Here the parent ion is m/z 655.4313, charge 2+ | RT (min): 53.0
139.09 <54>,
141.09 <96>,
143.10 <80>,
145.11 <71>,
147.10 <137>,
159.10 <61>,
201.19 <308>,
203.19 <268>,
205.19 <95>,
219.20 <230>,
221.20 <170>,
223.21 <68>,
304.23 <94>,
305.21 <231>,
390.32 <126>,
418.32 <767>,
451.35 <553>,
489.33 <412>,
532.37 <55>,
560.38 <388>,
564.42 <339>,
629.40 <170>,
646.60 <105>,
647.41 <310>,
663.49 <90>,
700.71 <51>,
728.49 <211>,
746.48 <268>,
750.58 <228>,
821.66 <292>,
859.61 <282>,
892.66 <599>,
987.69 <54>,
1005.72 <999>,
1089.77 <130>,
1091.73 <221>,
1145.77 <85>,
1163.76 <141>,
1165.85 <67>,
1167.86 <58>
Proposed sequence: (itraq8)-LAASVLK(itraq8)
Certainty: 0.99
Modifications: an iTRAQ 8-plex tag on the N-terminus and an iTRAQ 8-plex tag on K7 | Chemical formula: C46[13C]14H108N14[15N]2O15 | Mass error: -8.4 ppm | Share of listed intensity explained: 58% | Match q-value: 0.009
Interpreted peaks: 451.35 y1, 564.42 y2, 663.49 y3, 750.58 y4, 821.66 y5, 892.66 y6, 418.32 b1, 489.33 b2, 560.38 b3, 647.41 b4, 746.48 b5, 859.61 b6, 629.40 b4-H2O, 728.49 b5-H2O, 390.32 a1, 532.37 a3, 646.60 p-H2O++

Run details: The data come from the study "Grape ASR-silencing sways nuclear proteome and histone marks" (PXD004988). The material is from Vitis vinifera. Sample conditions: strain: 41B embryogenic cell line; material: nuclei of embryogenic suspension cells; medium: half-strength MS medium with glycerol, maltose and naphthoxyacetic acid; extract: NaCl fraction (nucleosolic proteins); itraq mix: wild type (4 channels) and VvMSA-RNAi (4 channels). Digest: trypsin. The peptides were measured on LTQ Orbitrap Velos. Fragment masses are of low resolution, good to about 0.5 m/z.